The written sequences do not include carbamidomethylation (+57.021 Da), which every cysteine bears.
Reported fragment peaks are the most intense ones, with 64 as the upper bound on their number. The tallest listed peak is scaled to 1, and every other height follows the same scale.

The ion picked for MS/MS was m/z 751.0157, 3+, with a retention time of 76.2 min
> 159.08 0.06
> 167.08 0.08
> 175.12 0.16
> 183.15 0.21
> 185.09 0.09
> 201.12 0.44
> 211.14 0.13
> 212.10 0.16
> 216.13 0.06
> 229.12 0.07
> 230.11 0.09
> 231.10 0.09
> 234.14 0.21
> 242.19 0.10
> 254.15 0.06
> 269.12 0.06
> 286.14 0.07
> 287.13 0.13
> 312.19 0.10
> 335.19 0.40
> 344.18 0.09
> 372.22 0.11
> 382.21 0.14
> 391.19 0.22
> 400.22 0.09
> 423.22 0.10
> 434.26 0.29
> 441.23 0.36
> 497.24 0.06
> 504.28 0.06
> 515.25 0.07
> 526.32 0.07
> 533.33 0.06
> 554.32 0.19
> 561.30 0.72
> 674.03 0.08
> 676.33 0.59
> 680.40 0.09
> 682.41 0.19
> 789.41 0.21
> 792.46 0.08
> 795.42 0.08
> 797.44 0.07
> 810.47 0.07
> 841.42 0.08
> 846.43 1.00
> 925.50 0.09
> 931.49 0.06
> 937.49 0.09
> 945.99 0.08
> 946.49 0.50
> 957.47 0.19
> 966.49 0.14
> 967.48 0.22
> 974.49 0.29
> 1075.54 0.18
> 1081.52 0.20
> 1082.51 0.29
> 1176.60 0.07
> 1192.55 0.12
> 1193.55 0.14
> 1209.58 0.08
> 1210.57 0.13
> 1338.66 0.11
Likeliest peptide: GTAGLN[Deamidated]GTDGETTTQGLDGLSER
Assignment confidence: 98%
Modified residues: deamidation on N6
Chemical formula: C89H147N27O41
Precursor error: +0.2 ppm
Share of listed intensity explained: 48%
Bond coverage: 14 of 22
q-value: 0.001
Organism: Dicentrarchus labrax
Neutral mass: 2250.025 Da
Interpreted peaks: 175.12 -> y1+, 391.19 -> y3+, 504.28 -> y4+, 561.30 -> y5+, 676.33 -> y6+, 789.41 -> y7+, 846.43 -> y8+, 974.49 -> y9+, 1075.54 -> y10+, 159.08 -> b2+, 230.11 -> b3+, 287.13 -> b4+, 400.22 -> b5+, 515.25 -> b6+, 957.47 -> y9-NH3+, 212.10 -> b3-H2O+, 269.12 -> b4-H2O+, 382.21 -> b5-H2O+, 497.24 -> b6-H2O+, 372.22 -> a5+, 201.12 -> internal LS, 229.12 -> internal LN[Deamidated], 231.10 -> internal ET, 286.14 -> internal GLN[Deamidated]

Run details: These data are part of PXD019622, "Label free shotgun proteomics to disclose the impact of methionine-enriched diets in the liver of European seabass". Material from Dicentrarchus labrax was analysed. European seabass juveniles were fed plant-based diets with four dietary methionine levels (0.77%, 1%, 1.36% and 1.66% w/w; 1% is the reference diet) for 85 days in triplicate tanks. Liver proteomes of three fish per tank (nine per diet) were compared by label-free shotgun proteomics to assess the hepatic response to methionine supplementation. Sample conditions: material: liver; time: 85 days of feeding. The peptides come from proteins digested with trypsin. Instrument = Q Exactive.